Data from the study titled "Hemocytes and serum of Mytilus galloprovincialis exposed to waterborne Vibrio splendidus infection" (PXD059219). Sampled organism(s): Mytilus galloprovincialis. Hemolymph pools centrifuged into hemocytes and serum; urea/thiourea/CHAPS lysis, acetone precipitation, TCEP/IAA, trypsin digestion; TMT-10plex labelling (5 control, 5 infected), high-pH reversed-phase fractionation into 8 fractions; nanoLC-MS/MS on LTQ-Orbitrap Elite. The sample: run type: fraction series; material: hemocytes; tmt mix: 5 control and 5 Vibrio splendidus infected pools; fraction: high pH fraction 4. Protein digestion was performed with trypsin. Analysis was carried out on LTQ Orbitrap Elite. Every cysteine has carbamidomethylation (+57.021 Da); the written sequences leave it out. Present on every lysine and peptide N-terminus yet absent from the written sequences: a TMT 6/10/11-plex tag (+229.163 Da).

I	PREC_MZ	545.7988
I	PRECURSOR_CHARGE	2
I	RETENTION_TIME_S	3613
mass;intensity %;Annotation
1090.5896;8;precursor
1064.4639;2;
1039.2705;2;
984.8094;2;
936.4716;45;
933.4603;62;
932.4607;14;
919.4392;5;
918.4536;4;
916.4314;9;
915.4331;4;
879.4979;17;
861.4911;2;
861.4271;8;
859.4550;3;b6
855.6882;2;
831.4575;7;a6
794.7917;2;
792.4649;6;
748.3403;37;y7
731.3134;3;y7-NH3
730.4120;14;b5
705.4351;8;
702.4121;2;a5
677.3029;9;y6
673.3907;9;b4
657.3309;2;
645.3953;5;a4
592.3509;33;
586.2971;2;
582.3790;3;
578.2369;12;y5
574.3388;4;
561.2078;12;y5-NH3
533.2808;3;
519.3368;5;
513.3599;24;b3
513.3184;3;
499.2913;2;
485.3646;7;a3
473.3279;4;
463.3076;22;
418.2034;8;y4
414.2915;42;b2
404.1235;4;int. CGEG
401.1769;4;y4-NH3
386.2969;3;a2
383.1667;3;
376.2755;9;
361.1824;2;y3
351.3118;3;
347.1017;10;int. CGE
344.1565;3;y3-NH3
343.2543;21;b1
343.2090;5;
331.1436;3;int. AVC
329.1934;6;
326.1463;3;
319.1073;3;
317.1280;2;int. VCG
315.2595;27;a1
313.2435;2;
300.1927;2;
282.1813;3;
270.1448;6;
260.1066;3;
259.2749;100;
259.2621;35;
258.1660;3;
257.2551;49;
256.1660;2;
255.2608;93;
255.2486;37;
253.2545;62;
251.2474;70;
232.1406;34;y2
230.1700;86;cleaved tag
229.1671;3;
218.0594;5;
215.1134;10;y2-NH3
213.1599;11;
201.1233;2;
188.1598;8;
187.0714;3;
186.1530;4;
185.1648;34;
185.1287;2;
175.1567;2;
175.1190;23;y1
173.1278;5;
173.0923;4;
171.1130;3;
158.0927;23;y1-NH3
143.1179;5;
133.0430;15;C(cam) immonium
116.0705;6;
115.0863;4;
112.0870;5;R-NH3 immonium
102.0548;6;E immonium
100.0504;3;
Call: IAVCGEGR
Confidence in the match: high, 99%
Calculated monoisotopic mass: 1089.5804 Da | Bonds covered: 7 of 7 | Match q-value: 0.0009 | Taxon: Mytilus galloprovincialis | Measured neutral mass: 1089.583 Da